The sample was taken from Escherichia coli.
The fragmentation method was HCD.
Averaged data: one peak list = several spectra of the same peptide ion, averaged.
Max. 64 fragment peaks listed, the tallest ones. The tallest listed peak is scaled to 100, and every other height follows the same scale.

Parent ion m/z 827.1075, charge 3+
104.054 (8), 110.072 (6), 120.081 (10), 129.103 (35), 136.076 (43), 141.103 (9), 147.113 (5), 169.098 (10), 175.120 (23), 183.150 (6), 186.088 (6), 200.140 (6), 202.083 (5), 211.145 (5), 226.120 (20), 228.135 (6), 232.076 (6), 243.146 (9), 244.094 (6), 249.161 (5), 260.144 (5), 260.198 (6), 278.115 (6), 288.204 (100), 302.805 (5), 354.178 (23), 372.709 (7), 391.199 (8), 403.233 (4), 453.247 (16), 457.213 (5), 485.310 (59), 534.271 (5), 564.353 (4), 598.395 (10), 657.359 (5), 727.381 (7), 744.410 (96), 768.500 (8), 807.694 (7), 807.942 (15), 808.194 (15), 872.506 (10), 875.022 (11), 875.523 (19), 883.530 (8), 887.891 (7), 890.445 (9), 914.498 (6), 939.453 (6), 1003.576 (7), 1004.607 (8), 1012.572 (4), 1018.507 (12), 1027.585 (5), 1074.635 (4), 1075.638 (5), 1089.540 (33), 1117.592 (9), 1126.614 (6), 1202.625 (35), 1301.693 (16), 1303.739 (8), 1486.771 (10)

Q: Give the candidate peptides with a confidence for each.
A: SDKVNLSIGLYYNEDGIIPQLK (0.99)

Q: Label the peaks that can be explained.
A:
| m/z | ion |
|---|---|
| 485.310 | y4 |
| 136.076 | immonium Y |
| 129.103 | y1-H2O |
| 598.395 | y5 |
| 768.500 | y7 |
| 883.530 | y8 |
| 260.198 | y2 |
| 914.498 | b9 |
| 1126.614 | y10 |
| 657.359 | b6 |
| 147.113 | y1 |
| 1027.585 | b10 |
| 1012.572 | y9 |

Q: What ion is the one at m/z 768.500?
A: The peak at m/z 768.500 comes from y7, that is, the last 7 residues (GIIPQLK), charge 1+.